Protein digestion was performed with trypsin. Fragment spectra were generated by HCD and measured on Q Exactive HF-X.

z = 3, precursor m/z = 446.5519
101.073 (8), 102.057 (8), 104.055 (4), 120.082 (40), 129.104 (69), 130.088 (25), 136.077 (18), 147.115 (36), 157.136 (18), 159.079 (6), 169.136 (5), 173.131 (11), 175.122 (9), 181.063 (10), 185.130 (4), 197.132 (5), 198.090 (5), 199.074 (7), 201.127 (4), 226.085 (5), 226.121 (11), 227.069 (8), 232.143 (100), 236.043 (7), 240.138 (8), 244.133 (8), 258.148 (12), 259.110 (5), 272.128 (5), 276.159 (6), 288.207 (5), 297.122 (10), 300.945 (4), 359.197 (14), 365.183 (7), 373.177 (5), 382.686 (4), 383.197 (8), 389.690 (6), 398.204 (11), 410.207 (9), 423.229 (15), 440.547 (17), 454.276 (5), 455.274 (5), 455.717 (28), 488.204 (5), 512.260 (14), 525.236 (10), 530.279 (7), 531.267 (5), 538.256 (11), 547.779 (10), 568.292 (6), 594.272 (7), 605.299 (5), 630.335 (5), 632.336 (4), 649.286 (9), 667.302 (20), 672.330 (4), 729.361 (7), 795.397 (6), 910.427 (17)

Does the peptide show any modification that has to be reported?
No, none.

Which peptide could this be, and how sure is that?
QDAIDKEDFEK
Confidence in the match: 99%

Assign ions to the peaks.
y1 = 147.115; y2 = 276.159; y3 = 423.229; y4 = 538.256; y5 = 667.302; y6 = 795.397; y6^2+ = 398.204; y7 = 910.427; y7^2+ = 455.717; y8^2+ = 512.260; y9^2+ = 547.779; y10^2+ = 605.299; y1-H2O = 129.104; y1-NH3 = 130.088; y2-H2O = 258.148; y5-H2O = 649.286; y6-NH3^2+ = 389.690; b2-H2O = 226.085; b2-NH3 = 227.069; b3-H2O = 297.122; b4-H2O = 410.207; b5-H2O = 525.236; a1 = 101.073; parent-H2O^3+ = 440.547; AI-CO internal = 157.136; AI internal = 185.130; DK internal = 244.133; DKE internal = 373.177; DKED internal = 488.204; imm(E) = 102.057; imm(F) = 120.082

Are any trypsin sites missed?
Yes: after K6 (1 in all).